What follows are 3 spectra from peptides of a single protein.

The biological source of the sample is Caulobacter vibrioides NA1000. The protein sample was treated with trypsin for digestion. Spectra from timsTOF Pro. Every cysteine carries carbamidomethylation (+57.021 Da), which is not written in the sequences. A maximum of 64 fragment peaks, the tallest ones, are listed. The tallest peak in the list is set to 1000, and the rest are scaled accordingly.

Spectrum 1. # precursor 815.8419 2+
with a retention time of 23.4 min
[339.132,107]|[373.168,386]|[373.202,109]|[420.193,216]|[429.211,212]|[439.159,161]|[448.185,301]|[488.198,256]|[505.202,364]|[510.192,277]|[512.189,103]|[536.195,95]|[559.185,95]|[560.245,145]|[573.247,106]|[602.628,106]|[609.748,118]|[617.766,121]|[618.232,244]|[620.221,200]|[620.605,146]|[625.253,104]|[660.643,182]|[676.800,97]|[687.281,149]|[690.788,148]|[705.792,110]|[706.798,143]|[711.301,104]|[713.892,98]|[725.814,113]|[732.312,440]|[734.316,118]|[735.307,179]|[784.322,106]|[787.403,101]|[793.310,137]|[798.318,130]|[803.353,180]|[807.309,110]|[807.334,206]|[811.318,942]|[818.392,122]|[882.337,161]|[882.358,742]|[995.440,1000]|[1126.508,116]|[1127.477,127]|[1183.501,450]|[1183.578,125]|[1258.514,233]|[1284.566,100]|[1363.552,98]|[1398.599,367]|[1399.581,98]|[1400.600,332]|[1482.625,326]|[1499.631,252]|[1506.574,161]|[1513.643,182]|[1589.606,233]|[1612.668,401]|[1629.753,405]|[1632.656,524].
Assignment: MTNTGMLAGEHDPQE (confident)
Annotation: 373.168 is y3 | 420.193 is a4 | 439.159 is internal GEHD | 448.185 is b4 | 488.198 is y4 | 505.202 is b5 | 618.232 is b6-H2O | 625.253 is y5 | 690.788 is y13-H2O 2+ | 732.312 is b7-NH3 | 793.310 is y7-H2O | 803.353 is b8-NH3 | 807.334 is p-NH3 2+ | 811.318 is y7 | 882.358 is y8 | 995.440 is y9 | 1183.501 is y11 | 1258.514 is b12 | 1284.566 is y12 | 1398.599 is y13 | 1482.625 is y14-NH3 | 1499.631 is y14

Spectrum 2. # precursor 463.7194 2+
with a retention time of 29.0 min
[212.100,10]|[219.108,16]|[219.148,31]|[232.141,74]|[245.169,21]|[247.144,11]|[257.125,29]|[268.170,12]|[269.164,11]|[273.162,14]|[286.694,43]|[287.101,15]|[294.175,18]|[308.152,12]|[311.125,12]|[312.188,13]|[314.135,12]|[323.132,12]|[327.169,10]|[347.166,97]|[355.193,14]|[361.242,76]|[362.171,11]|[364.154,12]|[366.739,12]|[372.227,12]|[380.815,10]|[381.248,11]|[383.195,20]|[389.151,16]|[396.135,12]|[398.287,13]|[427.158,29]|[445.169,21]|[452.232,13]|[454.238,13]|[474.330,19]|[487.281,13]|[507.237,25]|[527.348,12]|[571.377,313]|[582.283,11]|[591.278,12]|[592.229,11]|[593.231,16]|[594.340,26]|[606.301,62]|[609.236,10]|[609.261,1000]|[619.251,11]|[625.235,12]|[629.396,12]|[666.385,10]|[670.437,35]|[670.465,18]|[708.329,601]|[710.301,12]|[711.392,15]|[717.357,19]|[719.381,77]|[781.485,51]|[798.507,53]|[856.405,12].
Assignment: AFVFDDGR (probable)
Annotation: 219.148 is internal FV-CO | 232.141 is y2 | 247.144 is internal FV | 347.166 is y3 | 362.171 is internal VFD | 445.169 is y4-NH3 | 592.229 is y5-NH3 | 609.261 is y5 | 708.329 is y6

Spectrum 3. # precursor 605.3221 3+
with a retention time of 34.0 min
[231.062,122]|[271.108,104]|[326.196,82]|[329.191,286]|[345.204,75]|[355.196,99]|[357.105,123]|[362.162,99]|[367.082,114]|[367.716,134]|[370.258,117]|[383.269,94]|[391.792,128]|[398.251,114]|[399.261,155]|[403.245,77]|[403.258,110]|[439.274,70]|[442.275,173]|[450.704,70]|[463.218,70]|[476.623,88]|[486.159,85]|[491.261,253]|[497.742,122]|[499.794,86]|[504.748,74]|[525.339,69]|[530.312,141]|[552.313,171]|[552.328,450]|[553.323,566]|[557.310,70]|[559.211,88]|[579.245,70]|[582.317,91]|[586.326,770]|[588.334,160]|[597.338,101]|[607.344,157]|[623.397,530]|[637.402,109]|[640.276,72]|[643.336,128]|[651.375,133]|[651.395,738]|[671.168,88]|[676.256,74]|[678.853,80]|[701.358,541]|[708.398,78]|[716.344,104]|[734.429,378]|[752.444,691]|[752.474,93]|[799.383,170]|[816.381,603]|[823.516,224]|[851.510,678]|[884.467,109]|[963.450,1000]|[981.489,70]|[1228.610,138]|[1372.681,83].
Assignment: RVAAPGVTVFDDGSIPGR (confident)
Annotation: 231.062 is internal DD | 326.196 is b7 2+ | 329.191 is y3 | 355.196 is internal PGVT | 367.716 is b8-H2O 2+ | 370.258 is a4 | 398.251 is b4 | 442.275 is y4 | 463.218 is internal TVFD | 499.794 is b10 2+ | 552.328 is b6 | 557.310 is b11 2+ | 586.326 is y6 | 623.397 is a7 | 643.336 is b13 2+ | 651.395 is b7 | 701.358 is y7 | 734.429 is b8-H2O | 752.444 is b8 | 816.381 is y8 | 823.516 is a9 | 851.510 is b9 | 963.450 is y9 | 1228.610 is b12 | 1372.681 is b14

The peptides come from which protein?
Zn-dependent protease TldD (CCNA_03522, A0A0H3CDI5).

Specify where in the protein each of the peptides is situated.
AFVFDDGR (48-55), RVAAPGVTVFDDGSIPGR (284-301), MTNTGMLAGEHDPQE (359-373).

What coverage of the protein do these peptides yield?
Out of 478 residues, 41; that is 9%.